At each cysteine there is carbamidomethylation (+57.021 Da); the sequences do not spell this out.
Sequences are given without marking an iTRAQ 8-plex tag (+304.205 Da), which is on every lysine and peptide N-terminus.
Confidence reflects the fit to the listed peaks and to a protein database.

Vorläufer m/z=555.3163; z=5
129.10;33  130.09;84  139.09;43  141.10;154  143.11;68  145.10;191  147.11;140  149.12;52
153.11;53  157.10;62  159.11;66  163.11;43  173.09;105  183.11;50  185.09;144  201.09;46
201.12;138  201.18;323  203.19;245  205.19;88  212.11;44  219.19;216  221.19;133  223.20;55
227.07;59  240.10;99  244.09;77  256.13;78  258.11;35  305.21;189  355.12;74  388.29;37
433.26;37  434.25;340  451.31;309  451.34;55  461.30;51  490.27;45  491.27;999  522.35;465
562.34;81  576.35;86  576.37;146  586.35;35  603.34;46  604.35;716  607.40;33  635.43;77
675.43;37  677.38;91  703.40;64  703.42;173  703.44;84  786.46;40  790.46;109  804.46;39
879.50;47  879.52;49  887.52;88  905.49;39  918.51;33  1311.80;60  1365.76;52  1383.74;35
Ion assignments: 173.09 is TA internal, 201.09 is AE internal, 201.12 is VT internal, 434.25 is b1+, 451.31 is y1+, 491.27 is b2+, 522.35 is y2+, 562.34 is KE internal, 576.37 is a3+, 586.35 is b3-H2O+, 604.35 is b3+, 635.43 is y3+, 675.43 is a4+, 677.38 is KED internal, 703.42 is b4+, 786.46 is b5-H2O+, 790.46 is DIKE internal, 804.46 is b5+, 879.50 is y5+, 887.52 is b6-H2O+, 1311.80 is y6+
Peptide call: EGIVTTAEQDIKEDIAK (99%)
Precursor error: -8.4 ppm | Matched intensity: 53% | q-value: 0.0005 | Source protein: Heat shock protein 75 kDa, mitochondrial (Trap1, Q9CQN1) | Protein's organism: Mus musculus | Precursor neutral mass: 2771.545 Da | Stretches of unproven order: T6-I11, E13-D14

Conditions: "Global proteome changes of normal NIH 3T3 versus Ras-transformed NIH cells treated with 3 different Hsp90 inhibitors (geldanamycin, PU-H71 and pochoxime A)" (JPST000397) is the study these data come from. Organism(s): Mus musculus. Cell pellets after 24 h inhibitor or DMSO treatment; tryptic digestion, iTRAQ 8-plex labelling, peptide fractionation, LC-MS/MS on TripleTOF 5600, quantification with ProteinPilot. Recorded for this sample: material: cultured fibroblast cells; time: 24 h treatment; medium: DMEM with 10% fetal bovine serum; mixed in run: normal NIH-3T3 and Ras-transformed NIH-3T3 cells treated with vehicle (DMSO), geldanamycin, PU-H71 or pochoxime A. Proteins were digested with trypsin. The data come from TripleTOF 5600.